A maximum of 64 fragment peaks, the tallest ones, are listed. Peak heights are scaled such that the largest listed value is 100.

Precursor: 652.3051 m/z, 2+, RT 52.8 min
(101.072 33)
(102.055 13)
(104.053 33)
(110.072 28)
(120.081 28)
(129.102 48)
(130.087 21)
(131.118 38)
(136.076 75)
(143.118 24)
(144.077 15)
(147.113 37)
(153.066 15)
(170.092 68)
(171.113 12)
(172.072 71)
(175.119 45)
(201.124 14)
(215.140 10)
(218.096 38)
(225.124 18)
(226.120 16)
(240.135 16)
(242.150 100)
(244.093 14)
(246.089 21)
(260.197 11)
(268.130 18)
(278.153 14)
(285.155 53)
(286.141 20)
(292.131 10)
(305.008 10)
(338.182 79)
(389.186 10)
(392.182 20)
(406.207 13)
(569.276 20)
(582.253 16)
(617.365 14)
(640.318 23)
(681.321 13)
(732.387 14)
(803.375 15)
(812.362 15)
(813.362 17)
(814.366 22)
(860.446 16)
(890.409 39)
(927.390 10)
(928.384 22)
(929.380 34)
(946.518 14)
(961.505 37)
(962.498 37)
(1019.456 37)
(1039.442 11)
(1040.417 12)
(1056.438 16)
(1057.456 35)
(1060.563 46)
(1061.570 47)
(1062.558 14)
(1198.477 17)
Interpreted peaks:
  101.07 immonium Q
  102.06 immonium E
  104.05 immonium M
  129.10 y1-18
  130.09 y1-17
  136.08 immonium Y
  144.08 a2
  147.11 y1
  172.07 b2
  268.13 b3-17
  278.15 y2
  285.16 b3
  389.19 y3-17
  406.21 y3
  569.28 y4
  640.32 y5
  803.38 y6
  890.41 y7
  1019.46 y8
Call: NGLESYAYQMK
Estimated confidence: very strong
PTMs: none
Molecular formula: C57H86N14O19S
Theoretical neutral mass: 1302.5914 Da
Mass error: +3.2 ppm
Matched intensity: 34%
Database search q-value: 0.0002
Likely interfering peptide: NMQDMVEDYR (2+), giving y1 175.12, b2 246.09, y2 338.18, y4 582.25, y5 681.32, y6 812.36, y7 927.39

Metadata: The digestion used trypsin. MS2 spectra: HCD, acquired on Q Exactive HF-X.